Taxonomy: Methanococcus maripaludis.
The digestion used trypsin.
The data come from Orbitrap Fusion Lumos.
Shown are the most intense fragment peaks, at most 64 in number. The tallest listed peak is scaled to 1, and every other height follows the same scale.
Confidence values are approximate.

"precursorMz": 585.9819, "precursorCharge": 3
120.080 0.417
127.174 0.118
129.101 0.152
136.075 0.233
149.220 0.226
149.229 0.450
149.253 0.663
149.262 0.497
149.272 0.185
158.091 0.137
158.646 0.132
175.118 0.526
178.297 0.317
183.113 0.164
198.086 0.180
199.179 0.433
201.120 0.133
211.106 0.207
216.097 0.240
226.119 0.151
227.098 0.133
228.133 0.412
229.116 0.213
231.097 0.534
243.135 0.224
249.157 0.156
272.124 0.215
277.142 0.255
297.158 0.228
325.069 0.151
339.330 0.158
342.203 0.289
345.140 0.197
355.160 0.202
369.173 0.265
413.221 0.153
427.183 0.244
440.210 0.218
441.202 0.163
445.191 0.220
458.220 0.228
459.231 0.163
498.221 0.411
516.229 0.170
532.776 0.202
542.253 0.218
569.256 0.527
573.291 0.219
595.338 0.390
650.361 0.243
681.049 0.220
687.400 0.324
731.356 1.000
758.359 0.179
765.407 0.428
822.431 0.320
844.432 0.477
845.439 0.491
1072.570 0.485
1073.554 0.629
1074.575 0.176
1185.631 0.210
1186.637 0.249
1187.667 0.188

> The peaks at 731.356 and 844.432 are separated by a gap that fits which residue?
It works out to 113.076, which fits leucine or isoleucine (L/I) (residue mass 113.084).

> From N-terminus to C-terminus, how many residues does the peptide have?
15 residues long.

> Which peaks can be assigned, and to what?
y1 +R at 175.118, y3 +TH at 413.221, y6 +GNF at 731.356, y7 +I at 844.432, y10 +IDI at 1185.631, b2 +IN at 228.133, b4 +TE at 458.220, y1-17 at 158.091, b2-17 at 211.106, b4-18 at 440.210, b4-17 at 441.202, int LID at 342.203, int NTE at 345.140, F immonium at 120.080, y7+i at 845.439, y10+i at 1186.637

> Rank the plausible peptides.
INTELIDIIGNFTHR [99%]